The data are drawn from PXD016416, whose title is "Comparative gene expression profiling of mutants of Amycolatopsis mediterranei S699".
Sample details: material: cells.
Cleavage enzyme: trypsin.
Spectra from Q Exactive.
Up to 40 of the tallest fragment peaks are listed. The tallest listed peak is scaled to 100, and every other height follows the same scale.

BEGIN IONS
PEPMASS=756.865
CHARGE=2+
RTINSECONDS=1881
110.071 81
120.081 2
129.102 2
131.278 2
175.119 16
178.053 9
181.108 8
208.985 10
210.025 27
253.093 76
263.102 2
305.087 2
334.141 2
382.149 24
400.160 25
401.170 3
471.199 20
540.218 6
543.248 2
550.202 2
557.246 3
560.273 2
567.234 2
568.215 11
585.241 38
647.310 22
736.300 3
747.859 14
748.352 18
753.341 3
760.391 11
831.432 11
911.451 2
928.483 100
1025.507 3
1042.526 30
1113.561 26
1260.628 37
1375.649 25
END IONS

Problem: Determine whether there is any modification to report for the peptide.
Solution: No reportable modification.

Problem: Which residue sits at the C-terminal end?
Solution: Arginine [R].

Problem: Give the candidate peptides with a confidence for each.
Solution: HDFANPAISNAAER, near certain

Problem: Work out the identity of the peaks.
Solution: H immonium 110.071; F immonium 120.081; y1 175.119; b2 253.093; internal DF 263.102; internal DFA 334.141; b3-H2O 382.149; b3 400.160; b4 471.199; y5-NH3 543.248; a5 557.246; y5 560.273; b5-H2O 567.234; b5-NH3 568.215; b5 585.241; y6 647.310; b7-NH3 736.300; precursor-H2O++ 747.859; precursor-NH3++ 748.352; y7 760.391; y8 831.432; y9-NH3 911.451; y9 928.483; y10-NH3 1025.507; y10 1042.526; y11 1113.561; y12 1260.628; y13 1375.649

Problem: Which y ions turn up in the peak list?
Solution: y1, y5, y6, y7, y8, y9, y10, y11, y12 and y13.

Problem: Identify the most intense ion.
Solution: Assignment for m/z 928.483: y9, i.e. the last 9 residues (PAISNAAER), charge 1+.